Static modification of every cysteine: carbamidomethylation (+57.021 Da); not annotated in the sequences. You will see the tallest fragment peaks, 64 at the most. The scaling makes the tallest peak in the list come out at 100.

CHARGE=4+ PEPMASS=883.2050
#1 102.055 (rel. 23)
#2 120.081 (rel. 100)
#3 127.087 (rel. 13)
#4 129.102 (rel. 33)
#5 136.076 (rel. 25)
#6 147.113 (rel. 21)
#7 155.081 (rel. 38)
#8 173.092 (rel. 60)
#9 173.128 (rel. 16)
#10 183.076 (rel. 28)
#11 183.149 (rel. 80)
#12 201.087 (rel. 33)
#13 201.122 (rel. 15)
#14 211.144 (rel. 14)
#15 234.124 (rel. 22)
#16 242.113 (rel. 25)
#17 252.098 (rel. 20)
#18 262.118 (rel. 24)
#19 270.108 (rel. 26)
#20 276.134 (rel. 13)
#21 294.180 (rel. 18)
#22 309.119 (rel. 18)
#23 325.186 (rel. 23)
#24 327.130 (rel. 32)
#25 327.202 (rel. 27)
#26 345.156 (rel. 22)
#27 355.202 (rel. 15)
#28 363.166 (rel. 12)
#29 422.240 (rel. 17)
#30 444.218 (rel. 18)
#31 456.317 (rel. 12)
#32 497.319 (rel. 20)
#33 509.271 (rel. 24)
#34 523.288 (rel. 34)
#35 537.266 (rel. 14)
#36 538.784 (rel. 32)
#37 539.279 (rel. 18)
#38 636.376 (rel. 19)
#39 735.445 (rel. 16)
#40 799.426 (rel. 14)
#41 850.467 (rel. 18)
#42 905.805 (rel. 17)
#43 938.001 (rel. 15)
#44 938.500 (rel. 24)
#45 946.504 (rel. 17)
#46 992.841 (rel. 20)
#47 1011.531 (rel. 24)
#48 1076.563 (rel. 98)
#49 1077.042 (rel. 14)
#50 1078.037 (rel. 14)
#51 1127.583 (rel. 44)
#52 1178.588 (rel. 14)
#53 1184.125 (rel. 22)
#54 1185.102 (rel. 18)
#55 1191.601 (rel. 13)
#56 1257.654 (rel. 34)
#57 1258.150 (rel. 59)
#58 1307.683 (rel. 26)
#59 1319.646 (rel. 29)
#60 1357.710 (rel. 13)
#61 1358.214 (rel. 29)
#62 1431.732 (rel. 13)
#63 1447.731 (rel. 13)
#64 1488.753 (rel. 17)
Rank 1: EASGPINFTVFLTMFGEKLKGADPEDVITGAFK
Certainty: confident
Precursor mass error: +1.7 ppm | Intensity explained: 78% | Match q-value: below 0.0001 | Measured neutral mass: 3528.791 Da
Assignments: 147.113 -> y1, 294.180 -> y2, 422.240 -> y4, 523.288 -> y5, 636.376 -> y6, 735.445 -> y7, 850.467 -> y8, 1076.563 -> y10, 538.784 -> y10^2, 1191.601 -> y11, 1319.646 -> y13, 1447.731 -> y14, 938.001 -> y18^2, 1011.531 -> y19^2, 1077.042 -> y20^2, 1127.583 -> y21^2, 1184.125 -> y22^2, 1257.654 -> y23^2, 1357.710 -> y25^2, 201.087 -> b2, 129.102 -> y1-H2O, 183.076 -> b2-H2O, 270.108 -> b3-H2O, 327.130 -> b4-H2O, 537.266 -> b6-H2O, 102.055 -> a1, 173.092 -> a2, 127.087 -> GP-CO internal, 155.081 -> GP internal, 173.128 -> TV-CO internal, 183.149 -> PI-CO internal, 201.122 -> TV internal, 211.144 -> PI internal, 234.124 -> NF-CO internal, 242.113 -> SGP internal, 262.118 -> NF internal, 276.134 -> GAF internal, 325.186 -> PIN internal, 345.156 -> NFT-H2O internal, 363.166 -> NFT internal, 120.081 -> F immonium, 938.500 -> y18^2 iso1, 1258.150 -> y23^2 iso1, 1358.214 -> y25^2 iso1

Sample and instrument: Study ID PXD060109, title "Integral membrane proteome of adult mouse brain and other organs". The sample was prepared from Mus musculus. Sample details: genotype: wild type; material: skeletal muscle; extract: integral membrane fraction (carbonate-extracted); time: adult. Peptides were produced with trypsin as the protease.